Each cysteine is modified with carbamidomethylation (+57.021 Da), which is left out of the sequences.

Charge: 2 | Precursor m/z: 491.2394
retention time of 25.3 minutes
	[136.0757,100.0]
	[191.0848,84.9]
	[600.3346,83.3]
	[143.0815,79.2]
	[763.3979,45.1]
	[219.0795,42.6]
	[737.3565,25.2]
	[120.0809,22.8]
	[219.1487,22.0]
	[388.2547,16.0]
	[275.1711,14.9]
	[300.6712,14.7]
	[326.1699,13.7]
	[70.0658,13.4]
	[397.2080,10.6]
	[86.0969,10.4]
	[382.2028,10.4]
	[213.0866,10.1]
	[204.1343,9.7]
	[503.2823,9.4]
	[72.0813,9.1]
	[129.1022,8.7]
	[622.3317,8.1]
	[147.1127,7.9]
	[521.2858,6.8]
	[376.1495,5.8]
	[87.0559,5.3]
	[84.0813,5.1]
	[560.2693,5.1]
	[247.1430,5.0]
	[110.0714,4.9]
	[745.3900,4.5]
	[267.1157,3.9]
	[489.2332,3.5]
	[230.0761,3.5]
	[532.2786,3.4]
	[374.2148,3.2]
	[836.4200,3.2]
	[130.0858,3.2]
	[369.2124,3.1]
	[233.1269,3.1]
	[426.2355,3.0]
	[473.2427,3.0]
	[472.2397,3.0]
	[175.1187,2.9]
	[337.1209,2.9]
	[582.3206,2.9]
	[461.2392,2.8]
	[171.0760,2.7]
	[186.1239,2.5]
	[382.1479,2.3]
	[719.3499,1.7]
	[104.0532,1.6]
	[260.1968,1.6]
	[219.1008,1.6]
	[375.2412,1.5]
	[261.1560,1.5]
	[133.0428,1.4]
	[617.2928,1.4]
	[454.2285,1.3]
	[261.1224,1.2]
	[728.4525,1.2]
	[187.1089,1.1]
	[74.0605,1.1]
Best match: SMYPDLAGK [99%]
PTMs: none | Intensity explained: 69% | Backbone bonds with an ion: 7 of 8 | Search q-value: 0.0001 | From protein: Polyadenylate-binding protein (NEZAVI_LOCUS14044, A0A9P0HQM8) | Location: 608-616 | Order not shown by the fragments: S1-M2
Annotation: Imm-Y (136.0757), a2+ (191.0848), y6+ (600.3346), y7+ (763.3979), b2+ (219.0795), y4+ (388.2547), y3+ (275.1711), y6++ (300.6712), int PDL (326.1699), Imm-P (70.0658), int PDLA (397.2080), Imm-L/I (86.0969), y7++ (382.2028), int PD (213.0866), y2+ (204.1343), y5+ (503.2823), y1-H2O+ (129.1022), y1+ (147.1127), int YPD (376.1495), Imm-K-NH3 (84.0813), y7-H2O+ (745.3900), int YPDL (489.2332), y1-NH3+ (130.0858), int YP-CO (233.1269), y6-H2O+ (582.3206), y2-H2O+ (186.1239), Imm-M (104.0532), int PDLAG (454.2285), int YP (261.1224), y2-NH3+ (187.1089)

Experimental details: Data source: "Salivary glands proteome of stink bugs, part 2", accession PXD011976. Sample: Nezara viridula. Experimental condition: material: salivary glands; sex and stage: mature female; extract: soluble protein extract, trypsin digest. Cleavage enzyme: trypsin. Note that the instrument was Q Exactive Plus.